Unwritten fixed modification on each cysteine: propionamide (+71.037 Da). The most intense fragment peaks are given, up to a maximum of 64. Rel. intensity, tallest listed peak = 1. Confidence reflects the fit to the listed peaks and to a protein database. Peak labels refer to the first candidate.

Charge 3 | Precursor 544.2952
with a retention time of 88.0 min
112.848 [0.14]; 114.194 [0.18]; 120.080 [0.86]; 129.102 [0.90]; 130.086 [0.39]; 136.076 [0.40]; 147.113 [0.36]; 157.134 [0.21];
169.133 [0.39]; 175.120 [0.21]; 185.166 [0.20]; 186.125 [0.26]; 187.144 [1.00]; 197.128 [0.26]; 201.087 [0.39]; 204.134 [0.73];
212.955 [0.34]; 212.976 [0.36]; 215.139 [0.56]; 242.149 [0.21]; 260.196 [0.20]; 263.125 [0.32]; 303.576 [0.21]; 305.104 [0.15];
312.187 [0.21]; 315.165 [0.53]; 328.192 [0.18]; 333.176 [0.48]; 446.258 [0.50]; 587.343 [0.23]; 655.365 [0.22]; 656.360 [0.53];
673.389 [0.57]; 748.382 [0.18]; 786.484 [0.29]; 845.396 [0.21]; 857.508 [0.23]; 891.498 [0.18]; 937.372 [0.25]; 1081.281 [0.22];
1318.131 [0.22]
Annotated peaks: 147.113 [y1 +K], 204.134 [y2 +G], 333.176 [y3 +E], 446.258 [y4 +L], 673.389 [y6 +QV], 857.508 [y8 +AL], 215.139 [b2 +TL], 845.396 [b8], 129.102 [y1-H2O], 130.086 [y1-NH3], 186.125 [y2-H2O], 315.165 [y3-H2O], 656.360 [y6-NH3], 328.192 [y6-H2O(2+)], 197.128 [b2-H2O], 187.144 [a2], 201.087 [internal-AE], 242.149 [internal-LQ]
Assignment: TLAELDMALQVLEGK
Chance of being right: 99%
Could also be: n/a
Modified residues: none
Calculated monoisotopic mass: 1629.8648 Da
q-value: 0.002
Taxon: Bos taurus
Specificity: one end was not made by the enzyme
Stretches of unproven order: T1-L2, A3-M7, Q10-V11

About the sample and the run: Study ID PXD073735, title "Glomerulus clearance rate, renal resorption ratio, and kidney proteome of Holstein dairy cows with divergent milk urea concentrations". This one is from Bos taurus. Sample details: strain: German Holstein; material: kidney cortex and medulla; medium: total mixed ration, 15% crude protein. The sample was digested using trypsin. Recorded on Q Exactive HF.